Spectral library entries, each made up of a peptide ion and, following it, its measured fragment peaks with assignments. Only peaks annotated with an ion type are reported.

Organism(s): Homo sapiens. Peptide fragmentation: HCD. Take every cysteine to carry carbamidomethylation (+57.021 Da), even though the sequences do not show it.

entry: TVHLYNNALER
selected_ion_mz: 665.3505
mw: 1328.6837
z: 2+
ms2:
  110.072: 417  # imm H
  173.129: 112  # a(2)
  175.120: 231  # y(1)
  223.156: 270  # HL-CO internal
  237.135: 39  # VH internal
  251.151: 353  # HL internal
  320.173: 133  # b(3)-H2O
  338.183: 448  # b(3)
  451.267: 57  # b(4)
  488.282: 38  # y(4)
  556.292: 48  # y(9)-H2O++
  556.783: 38  # y(9)-NH3++
  565.294: 362  # y(9)++
  602.325: 68  # y(5)
  699.347: 33  # y(6)-NH3
  716.371: 210  # y(6)
  862.403: 71  # y(7)-NH3
  879.436: 1000  # y(7)
  975.494: 20  # y(8)-NH3
  992.520: 601  # y(8)
  1129.579: 149  # y(9)
Match confidence: confident

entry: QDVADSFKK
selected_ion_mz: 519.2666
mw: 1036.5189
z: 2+
ms2:
  120.081: 64  # imm F
  129.102: 633  # y(1)-H2O
  130.086: 135  # y(1)-NH3
  147.113: 236  # y(1)
  216.098: 63  # a(2)
  226.082: 191  # b(2)-H2O
  227.066: 127  # b(2)-NH3
  244.093: 200  # b(2)
  257.197: 46  # y(2)-H2O
  274.103: 45  # ADS internal
  275.207: 177  # y(2)
  276.170: 103  # FK internal
  286.139: 37  # DVA internal
  325.150: 89  # b(3)-H2O
  326.134: 293  # b(3)-NH3
  343.161: 95  # b(3)
  348.189: 92  # y(6)++
  396.188: 65  # b(4)-H2O
  397.171: 90  # b(4)-NH3
  397.724: 101  # y(7)++
  422.275: 72  # y(3)
  446.213: 32  # b(8)++
  509.308: 396  # y(4)
  510.259: 868  # precursor-H2O++
  510.757: 1000  # precursor-NH3++
  598.246: 99  # b(6)-H2O
  599.236: 48  # b(6)-NH3
  606.324: 49  # y(5)-H2O
  624.335: 425  # y(5)
  677.361: 66  # y(6)-H2O
  695.371: 723  # y(6)
  745.314: 74  # b(7)-H2O
  794.439: 316  # y(7)
  873.410: 96  # b(8)-H2O
  891.427: 34  # b(8)
  909.466: 146  # y(8)
Match confidence: confident

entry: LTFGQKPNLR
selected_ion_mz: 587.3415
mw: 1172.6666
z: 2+
ms2:
  120.082: 475  # imm F
  158.094: 47  # y(1)-NH3
  175.120: 215  # y(1)
  186.089: 57  # GQ internal
  187.145: 159  # a(2)
  197.129: 83  # b(2)-H2O
  205.099: 51  # FG internal
  212.104: 74  # PN internal
  215.140: 111  # b(2)
  221.129: 135  # TF-CO internal
  249.124: 55  # TF internal
  288.206: 43  # y(2)
  325.187: 61  # PNL internal
  333.157: 88  # FGQ internal
  344.197: 53  # b(3)-H2O
  369.720: 43  # y(6)-NH3++
  406.743: 104  # y(7)++
  471.760: 34  # y(8)-NH3++
  480.277: 257  # y(8)++
  482.276: 91  # y(4)-NH3
  499.301: 1000  # y(4)
  530.800: 125  # y(9)++
  627.397: 347  # y(5)
  738.425: 37  # y(6)-NH3
  755.455: 139  # y(6)
  795.449: 93  # y(7)-NH3
  812.478: 534  # y(7)
  959.547: 367  # y(8)
Match confidence: confident